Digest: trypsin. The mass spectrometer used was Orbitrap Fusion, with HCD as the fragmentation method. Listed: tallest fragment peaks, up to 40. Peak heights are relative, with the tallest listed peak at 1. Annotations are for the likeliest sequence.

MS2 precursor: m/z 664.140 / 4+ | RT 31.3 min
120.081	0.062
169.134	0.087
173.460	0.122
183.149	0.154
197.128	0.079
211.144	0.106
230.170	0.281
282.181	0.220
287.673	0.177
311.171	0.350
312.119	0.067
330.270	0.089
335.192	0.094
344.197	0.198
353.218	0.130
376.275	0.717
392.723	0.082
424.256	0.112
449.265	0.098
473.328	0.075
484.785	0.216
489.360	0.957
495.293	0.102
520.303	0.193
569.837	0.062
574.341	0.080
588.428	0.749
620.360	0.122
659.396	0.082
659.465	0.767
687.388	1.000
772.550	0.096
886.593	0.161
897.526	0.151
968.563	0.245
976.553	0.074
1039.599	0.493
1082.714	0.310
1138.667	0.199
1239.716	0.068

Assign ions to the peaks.
376.275: y1+
489.360: y2+
588.428: y3+
659.465: y4+
772.550: y5+
886.593: y6+
1082.714: y8+
687.388: b4+
344.197: b4++
392.723: b5++
897.526: b6+
449.265: b6++
968.563: b7+
484.785: b7++
1039.599: b8+
520.303: b8++
1138.667: b9+
569.837: b9++
1239.716: b10+
620.360: b10++
312.119: b3-H2O+
335.192: b4-H2O++
659.396: a4+
169.134: PV-CO internal
183.149: PL-CO internal
197.128: PV internal
211.144: PL internal
282.181: PLA internal
311.171: PVN internal
353.218: PLAA internal
424.256: PVNI internal
495.293: PVNIA internal
574.341: SEK[+229.1629] internal
230.170: tag ion

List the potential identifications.
[+42.0106]-ASEK[+229.1629]PLAAVTC[+57.0215]TAPVNIAVIK[+229.1629]
Certainty: 99%

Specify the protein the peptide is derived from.
Diphosphomevalonate decarboxylase (MVD, P53602), residues 2 to 22.

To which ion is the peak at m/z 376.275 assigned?
m/z 376.275 is labelled y1+, which refers to the last residue (K), charge 1+.

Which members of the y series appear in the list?
y1, y2, y3, y4, y5, y6 and y8.